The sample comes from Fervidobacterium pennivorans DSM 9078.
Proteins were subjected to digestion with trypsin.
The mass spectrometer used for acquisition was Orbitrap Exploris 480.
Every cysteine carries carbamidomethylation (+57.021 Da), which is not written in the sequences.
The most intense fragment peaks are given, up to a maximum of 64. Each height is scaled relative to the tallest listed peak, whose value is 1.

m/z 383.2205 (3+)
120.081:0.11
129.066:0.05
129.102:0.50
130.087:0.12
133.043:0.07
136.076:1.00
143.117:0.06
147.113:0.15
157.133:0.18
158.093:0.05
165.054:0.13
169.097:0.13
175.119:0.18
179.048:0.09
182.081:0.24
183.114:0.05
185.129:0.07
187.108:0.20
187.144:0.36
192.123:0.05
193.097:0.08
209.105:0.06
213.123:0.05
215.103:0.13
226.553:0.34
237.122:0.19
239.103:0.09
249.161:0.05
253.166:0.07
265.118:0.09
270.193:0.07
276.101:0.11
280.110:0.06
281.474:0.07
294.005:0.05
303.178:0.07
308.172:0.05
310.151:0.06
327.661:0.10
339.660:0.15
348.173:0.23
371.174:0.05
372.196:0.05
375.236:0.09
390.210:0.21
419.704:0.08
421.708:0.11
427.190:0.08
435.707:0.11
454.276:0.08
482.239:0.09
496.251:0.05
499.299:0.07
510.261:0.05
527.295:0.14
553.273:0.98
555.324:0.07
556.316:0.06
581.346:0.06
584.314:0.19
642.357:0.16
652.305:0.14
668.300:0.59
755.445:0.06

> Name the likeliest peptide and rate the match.
KTYLSTAHVK
Reliability: confident
Other candidates: none in contention

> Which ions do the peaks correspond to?
- 129.102: y(1)-H2O
- 130.087: y(1)-NH3
- 136.076: imm Y
- 147.113: y(1)
- 192.123: y(3) 2+
- 213.123: b(2)-NH3
- 454.276: y(4)
- 555.324: y(5)
- 642.357: y(6)
- 755.445: y(7)

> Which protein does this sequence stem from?
Glycosyltransferase (Ferpe_0502, H9UAU7), residues 386 to 395.

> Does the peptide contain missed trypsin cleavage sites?
It contains 1, located after K1.

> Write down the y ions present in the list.
y1, y3, y4, y5, y6 and y7.